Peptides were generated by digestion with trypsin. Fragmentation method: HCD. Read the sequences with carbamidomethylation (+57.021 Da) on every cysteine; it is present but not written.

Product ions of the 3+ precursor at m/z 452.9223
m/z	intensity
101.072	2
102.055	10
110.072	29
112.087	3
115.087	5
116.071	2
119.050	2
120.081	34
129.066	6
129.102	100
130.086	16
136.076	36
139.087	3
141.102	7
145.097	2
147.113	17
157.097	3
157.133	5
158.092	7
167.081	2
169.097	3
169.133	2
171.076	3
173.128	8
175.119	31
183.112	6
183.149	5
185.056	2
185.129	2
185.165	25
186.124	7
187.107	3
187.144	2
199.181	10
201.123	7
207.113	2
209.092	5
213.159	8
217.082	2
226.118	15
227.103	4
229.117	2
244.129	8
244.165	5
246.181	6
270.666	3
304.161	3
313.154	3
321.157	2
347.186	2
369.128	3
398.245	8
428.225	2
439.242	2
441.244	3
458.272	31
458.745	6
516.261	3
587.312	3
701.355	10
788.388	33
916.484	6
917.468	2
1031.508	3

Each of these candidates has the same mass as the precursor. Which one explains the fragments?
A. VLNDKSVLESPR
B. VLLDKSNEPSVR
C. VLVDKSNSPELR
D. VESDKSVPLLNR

The answer is B, VLLDKSNEPSVR.

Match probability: 0.99
Peak labels: 788.388: y7; 175.119: y1; 458.272: y4; 185.165: a2; 701.355: y6; 102.055: immonium E; 213.159: b2; 158.092: y1-NH3; 458.745: y8++; 916.484: y8; 441.244: y4-NH3; 516.261: y9++; 1031.508: y9; 112.087: immonium R-NH3; 587.312: y5